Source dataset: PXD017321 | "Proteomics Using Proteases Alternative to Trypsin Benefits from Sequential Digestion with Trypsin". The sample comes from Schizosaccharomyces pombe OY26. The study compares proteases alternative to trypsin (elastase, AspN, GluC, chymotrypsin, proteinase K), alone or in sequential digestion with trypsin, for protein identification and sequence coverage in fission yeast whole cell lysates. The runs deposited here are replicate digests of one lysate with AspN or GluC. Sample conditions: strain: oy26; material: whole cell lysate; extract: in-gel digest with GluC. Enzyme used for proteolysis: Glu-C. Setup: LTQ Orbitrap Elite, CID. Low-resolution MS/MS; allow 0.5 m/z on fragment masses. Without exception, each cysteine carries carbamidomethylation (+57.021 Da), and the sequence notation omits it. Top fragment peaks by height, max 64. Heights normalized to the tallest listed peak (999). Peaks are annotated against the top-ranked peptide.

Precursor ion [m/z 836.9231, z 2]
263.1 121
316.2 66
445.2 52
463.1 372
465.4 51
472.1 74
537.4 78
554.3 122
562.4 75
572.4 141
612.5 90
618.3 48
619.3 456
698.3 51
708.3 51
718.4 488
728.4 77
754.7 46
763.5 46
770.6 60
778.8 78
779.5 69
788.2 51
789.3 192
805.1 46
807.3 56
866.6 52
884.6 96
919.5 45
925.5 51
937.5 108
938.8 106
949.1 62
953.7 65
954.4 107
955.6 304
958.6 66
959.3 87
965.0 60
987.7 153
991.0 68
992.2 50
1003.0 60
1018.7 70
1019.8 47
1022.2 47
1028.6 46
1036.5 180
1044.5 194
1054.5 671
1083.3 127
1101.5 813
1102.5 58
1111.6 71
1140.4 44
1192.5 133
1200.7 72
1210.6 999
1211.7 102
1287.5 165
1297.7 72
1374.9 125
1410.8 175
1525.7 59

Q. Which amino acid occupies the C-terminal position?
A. That is glutamate (E).

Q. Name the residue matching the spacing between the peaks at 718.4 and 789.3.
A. The distance between the peaks is 70.9, which fits the residue mass of alanine (A), 71.0.

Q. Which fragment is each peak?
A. {"y2": 263.1, "y4": 463.1, "y5": 562.4, "y6": 619.3, "y7": 718.4, "y8": 789.3, "y10": 987.7, "y11": 1044.5, "y12": 1101.5, "y13": 1200.7, "y14": 1287.5, "y15": 1374.9, "b6": 572.4, "b10": 884.6, "b11": 955.6, "b12": 1054.5, "b13": 1111.6, "b14": 1210.6, "b15": 1297.7, "b16": 1410.8, "b17": 1525.7, "b6-H2O": 554.3, "b7-NH3": 612.5, "b10-H2O": 866.6, "b11-H2O": 937.5, "b12-H2O": 1036.5, "b14-H2O": 1192.5, "y12 iso1": 1102.5, "b14 iso1": 1211.7}

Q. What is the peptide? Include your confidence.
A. NLASSVGGPTAVGVSLDE, 99%